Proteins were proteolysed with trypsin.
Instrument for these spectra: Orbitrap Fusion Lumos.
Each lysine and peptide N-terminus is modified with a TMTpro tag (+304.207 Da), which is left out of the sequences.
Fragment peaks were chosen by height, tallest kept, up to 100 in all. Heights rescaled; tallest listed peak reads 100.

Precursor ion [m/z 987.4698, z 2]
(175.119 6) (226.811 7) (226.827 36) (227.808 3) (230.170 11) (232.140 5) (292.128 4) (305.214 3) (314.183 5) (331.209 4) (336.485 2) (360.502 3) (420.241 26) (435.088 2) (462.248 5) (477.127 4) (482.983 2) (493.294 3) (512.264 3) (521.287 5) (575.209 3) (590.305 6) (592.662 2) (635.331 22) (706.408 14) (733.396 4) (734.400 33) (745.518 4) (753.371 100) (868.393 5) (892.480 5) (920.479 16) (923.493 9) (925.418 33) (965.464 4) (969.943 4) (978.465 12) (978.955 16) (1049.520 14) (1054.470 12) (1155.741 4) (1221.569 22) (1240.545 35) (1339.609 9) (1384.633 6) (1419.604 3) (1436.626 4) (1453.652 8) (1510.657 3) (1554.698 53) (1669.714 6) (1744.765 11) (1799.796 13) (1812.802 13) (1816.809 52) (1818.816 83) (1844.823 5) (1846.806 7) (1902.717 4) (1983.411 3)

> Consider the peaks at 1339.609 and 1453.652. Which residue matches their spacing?
The spacing comes out at 114.043. That corresponds to asparagine (N), residue mass 114.043.

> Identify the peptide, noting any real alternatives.
DTNVWEGDYQMVGR (0.99)

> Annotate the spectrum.
175.119 y1 +R; 232.140 y2 +G; 331.209 y3 +V; 462.248 y4 +M; 590.305 y5 +Q; 753.371 y6 +Y; 868.393 y7 +D; 925.418 y8 +G; 1054.470 y9 +E; 1240.545 y10 +W; 1339.609 y11 +V; 1453.652 y12 +N; 1554.698 y13 +T; 420.241 b1 +D; 521.287 b2 +T; 635.331 b3 +N; 734.400 b4 +V; 920.479 b5 +W; 1049.520 b6 +E; 1221.569 b8 +GD; 1384.633 b9 +Y; 314.183 y3-NH3; 1436.626 y12-NH3; 493.294 a2; 706.408 a4; 892.480 a5; 978.465 precursor-H2O++; 978.955 precursor-NH3++; 292.128 internal YQ; 305.214 tag ion